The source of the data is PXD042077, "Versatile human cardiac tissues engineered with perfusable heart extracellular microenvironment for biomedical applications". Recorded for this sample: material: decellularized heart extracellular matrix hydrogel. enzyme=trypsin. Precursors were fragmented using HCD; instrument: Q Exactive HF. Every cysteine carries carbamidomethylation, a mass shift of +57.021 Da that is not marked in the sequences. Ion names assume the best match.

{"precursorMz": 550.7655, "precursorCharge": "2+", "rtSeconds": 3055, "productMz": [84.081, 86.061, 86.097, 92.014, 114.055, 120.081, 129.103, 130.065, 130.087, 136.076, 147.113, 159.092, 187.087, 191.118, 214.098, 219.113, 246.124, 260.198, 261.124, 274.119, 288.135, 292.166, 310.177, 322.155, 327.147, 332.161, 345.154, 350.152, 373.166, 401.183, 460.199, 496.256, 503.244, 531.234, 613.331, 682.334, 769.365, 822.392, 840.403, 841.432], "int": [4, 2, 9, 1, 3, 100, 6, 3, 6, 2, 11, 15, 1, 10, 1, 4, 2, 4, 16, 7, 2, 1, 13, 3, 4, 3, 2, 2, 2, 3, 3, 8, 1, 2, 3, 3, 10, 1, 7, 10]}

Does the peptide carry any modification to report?
Yes. Modification list: acetylation on the N-terminus.

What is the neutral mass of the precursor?
The m/z less the proton mass (1.00728), all multiplied by 2, is 1099.516 Da.

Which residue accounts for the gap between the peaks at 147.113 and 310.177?
The step is 163.064; tyrosine (Y) has residue mass 163.063 and matches it.

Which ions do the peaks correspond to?
- y1, 147.11
- y2, 310.18
- y3, 496.26
- y4, 682.33
- y5, 769.37
- y6, 840.40
- b1, 114.06
- b2, 261.12
- b3, 332.16
- y1-H2O, 129.10
- y1-NH3, 130.09
- y2-H2O, 292.17
- y6-H2O, 822.39
- b4-H2O, 401.18
- a1, 86.06
- FA-CO internal, 191.12
- FA internal, 219.11
- SW-CO internal, 246.12
- SW internal, 274.12
- WY-CO internal, 322.16
- ASW-H2O internal, 327.15
- ASW internal, 345.15
- WY internal, 350.15
- WW internal, 373.17
- SWW internal, 460.20
- ASWW internal, 531.23
- imm. K-NH3, 84.08
- imm. F, 120.08
- imm. Y, 136.08
- imm. W, 159.09

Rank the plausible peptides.
[+42.0106]-AFASWWYK [99%]

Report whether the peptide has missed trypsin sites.
No site was missed.

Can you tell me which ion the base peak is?
m/z 120.081 represents imm. F, namely the immonium ion of phenylalanine.